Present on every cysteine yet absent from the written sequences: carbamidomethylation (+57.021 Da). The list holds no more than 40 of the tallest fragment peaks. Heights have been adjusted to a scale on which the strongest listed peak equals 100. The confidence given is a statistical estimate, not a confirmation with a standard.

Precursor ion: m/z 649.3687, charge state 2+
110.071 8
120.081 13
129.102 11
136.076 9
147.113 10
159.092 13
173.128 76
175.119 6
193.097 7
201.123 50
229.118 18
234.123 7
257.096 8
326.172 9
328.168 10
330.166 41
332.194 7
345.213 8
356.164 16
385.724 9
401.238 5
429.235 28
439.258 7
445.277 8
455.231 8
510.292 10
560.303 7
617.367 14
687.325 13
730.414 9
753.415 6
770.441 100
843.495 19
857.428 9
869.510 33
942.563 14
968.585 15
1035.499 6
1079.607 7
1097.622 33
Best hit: TVEVVPIDIANK (fairly confident)
Mods: none
Calculated monoisotopic mass: 1296.7289 Da
Precursor error: -4.7 ppm
Intensity explained: 71%
Bonds covered: 8 of 11
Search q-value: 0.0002
Stretches of unproven order: T1-V2, P6-I7, A10-N11
Ion assignments:
770.441,y7
173.128,a2
201.123,b2
330.166,b3
1097.622,y10
869.510,y8
429.235,b4
229.118,int VE
968.585,y9
129.102,y1-18
510.292,b5-18
147.113,y1
385.724,y7^2+
326.172,int PID
445.277,y4
439.258,int PIDI
560.303,y5
332.194,y3
1079.607,y10-18
753.415,y7-17
401.238,a4

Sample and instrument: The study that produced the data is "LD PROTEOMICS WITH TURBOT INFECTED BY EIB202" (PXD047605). This one is from Scophthalmus maximus. Conditions of this sample: material: liver lipid droplets; time: 48 hours post-injection; treatment: PBS injection (control). The proteins underwent trypsin digestion. Instrument = Q Exactive HF; fragmentation = HCD.